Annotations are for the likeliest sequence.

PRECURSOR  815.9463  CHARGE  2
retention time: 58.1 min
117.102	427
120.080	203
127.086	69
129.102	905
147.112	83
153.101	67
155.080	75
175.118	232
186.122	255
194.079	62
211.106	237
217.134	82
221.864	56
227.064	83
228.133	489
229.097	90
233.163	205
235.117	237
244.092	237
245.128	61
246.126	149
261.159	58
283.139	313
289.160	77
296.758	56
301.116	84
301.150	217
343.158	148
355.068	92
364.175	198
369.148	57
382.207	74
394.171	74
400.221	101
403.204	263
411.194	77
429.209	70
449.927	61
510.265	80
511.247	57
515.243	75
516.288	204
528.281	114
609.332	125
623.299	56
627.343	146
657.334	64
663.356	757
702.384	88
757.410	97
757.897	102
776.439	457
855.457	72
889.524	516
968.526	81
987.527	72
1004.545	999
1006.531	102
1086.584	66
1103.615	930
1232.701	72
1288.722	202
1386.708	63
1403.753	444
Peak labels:
* 175.118 = y1 +R
* 289.160 = y2 +N
* 403.204 = y3 +N
* 516.288 = y4 +I
* 663.356 = y5 +F
* 776.439 = y6 +I
* 889.524 = y7 +L
* 1004.545 = y8 +D
* 1103.615 = y9 +V
* 1288.722 = y11 +GK
* 1403.753 = y12 +D
* 702.384 = y12^2
* 228.133 = b2 +VQ
* 343.158 = b3 +D
* 528.281 = b5 +GK
* 627.343 = b6 +V
* 855.457 = b8 +DL
* 968.526 = b9 +I
* 987.527 = y8-NH3
* 1086.584 = y9-NH3
* 757.410 = y13-H2O^2
* 757.897 = y13-NH3^2
* 211.106 = b2-NH3
* 510.265 = b5-H2O
* 511.247 = b5-NH3
* 609.332 = b6-H2O
* 186.122 = int(GK)
* 233.163 = int(IF-CO)
* 244.092 = int(QD)
* 261.159 = int(IF)
* 301.150 = int(DGK)
* 400.221 = int(DGKV)
* 429.209 = int(QDGK)
* 120.080 = immonium F
Putative peptide: VQDGKVDLIFINNR
Est. probability: 0.99
PTMs: none; Precursor error: -3.6 ppm; Intensity explained: 68%; Cleavages seen: 11 of 13; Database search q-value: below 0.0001; Protein: Uncharacterized protein (NITMOv2_0369, A0A0K2G791); Organism: Nitrospira moscoviensis; Precursor neutral mass: 1629.878 Da; Order taken from the database: V1-Q2, G4-K5

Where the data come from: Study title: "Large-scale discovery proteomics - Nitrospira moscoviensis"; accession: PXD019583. organism=Nitrospira moscoviensis. Experimental condition: run type: fraction series; strain: M-1; genome: NZ_CP011801.1; material: cells; medium: NOB mineral salts medium with nitrite; setting: membrane bioreactor, steady state; extract: soluble protein fraction, high pH reversed-phase fractionated; fraction: high pH fraction 6. Peptides were generated by digestion with trypsin. Data were collected on Q Exactive.